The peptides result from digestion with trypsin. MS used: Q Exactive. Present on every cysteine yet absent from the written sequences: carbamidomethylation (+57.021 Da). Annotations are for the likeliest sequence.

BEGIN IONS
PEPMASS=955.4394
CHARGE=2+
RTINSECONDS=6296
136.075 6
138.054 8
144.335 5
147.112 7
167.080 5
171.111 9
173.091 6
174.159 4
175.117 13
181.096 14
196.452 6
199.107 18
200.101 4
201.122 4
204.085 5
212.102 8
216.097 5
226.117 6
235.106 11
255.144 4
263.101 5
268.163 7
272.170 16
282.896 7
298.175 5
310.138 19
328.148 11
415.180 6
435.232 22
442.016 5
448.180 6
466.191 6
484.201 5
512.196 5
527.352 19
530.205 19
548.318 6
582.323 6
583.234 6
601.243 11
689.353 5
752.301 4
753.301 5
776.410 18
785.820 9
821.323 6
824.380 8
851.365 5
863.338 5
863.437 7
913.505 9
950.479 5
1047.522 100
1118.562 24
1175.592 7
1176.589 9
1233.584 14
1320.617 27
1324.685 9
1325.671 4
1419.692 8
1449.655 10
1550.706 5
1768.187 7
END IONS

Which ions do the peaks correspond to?
175.117 y1 +R; 272.170 y2 +P; 435.232 y3 +Y; 548.318 y4 +I; 776.410 y6 +PM; 863.437 y7 +S; 950.479 y8 +S; 1047.522 y9 +P; 1118.562 y10 +A; 1233.584 y11 +D; 1320.617 y12 +S; 1449.655 y13 +E; 1550.706 y14 +T; 824.380 y15 2+ +P; 263.101 b2 +DF; 863.338 b8; 255.144 y2-NH3; 235.106 a2; 171.111 PT-CO internal; 181.096 PT-H2O internal; 199.107 PT internal; 310.138 PTE-H2O internal; 328.148 PTE internal; 415.180 PTES internal; 530.205 PTESD internal; 601.243 PTESDA internal; 136.075 Y immonium

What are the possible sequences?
{"DFPTESDAPSSPMIYPR": "confident"}

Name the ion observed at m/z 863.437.
The signal at m/z 863.437 is annotated y7: the last 7 residues (SPMIYPR), charge 1+.